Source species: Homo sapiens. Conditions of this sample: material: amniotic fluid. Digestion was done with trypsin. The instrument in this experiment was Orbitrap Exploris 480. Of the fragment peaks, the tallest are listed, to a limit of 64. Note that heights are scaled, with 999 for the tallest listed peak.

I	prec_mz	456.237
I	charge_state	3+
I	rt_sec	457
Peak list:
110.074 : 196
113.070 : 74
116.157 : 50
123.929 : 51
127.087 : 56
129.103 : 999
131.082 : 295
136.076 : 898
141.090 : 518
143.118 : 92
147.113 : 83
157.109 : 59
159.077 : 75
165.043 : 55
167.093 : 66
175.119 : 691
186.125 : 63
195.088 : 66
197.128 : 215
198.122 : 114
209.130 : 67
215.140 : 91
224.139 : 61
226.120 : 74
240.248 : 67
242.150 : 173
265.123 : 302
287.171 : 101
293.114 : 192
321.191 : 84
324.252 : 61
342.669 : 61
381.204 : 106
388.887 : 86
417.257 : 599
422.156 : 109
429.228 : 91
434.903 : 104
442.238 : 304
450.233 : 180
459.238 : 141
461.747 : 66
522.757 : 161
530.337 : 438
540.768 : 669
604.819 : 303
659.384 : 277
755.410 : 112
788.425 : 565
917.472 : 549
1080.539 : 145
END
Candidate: [Carbamidomethyl]-TKYEEEINKR
Confidence: strong
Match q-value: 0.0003
Source protein: Keratin, type II cytoskeletal 4 (KRT4, P19013)
Species: Homo sapiens
Order not shown by the fragments: N8-K9
What each peak is:
136.076: immonium Y
175.119: y1
540.768: y8 2+
417.257: y3
788.425: y6
917.472: y7
530.337: y4
604.819: y9 2+
131.082: a1
659.384: y5
293.114: int(YE)
450.233: b3
1080.539: y8
459.238: y7 2+
422.156: int(YEE)
287.171: b2
321.191: y5-H2O 2+
159.077: b1
209.130: y3 2+
157.109: y1-H2O